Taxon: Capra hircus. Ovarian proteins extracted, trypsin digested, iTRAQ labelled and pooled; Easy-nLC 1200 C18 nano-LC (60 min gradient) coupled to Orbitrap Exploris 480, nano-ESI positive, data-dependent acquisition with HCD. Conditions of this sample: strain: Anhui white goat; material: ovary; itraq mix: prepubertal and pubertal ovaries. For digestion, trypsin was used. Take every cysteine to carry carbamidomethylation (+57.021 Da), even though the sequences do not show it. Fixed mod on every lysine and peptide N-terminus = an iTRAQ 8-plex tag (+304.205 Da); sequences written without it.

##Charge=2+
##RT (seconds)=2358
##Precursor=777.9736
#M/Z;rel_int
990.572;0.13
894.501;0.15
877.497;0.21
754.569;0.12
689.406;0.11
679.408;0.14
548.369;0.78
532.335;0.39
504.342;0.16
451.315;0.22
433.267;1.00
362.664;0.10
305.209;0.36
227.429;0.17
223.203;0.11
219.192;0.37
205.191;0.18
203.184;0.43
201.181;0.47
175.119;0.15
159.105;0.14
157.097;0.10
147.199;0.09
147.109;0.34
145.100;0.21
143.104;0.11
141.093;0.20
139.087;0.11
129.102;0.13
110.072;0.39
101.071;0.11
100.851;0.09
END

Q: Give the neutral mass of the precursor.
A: 1553.933 Da, obtained as 2 × (m/z − 1.00728).

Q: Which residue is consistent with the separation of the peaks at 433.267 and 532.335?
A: They sit 99.068 apart, and that matches valine (V) (residue mass 99.068).

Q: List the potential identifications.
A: QVFQSLPK (secure)

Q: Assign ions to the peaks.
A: 451.315 -> y1, 548.369 -> y2, 433.267 -> b1, 532.335 -> b2, 679.408 -> b3, 894.501 -> b5, 504.342 -> a2, 101.071 -> Q immonium, 305.209 -> intact tag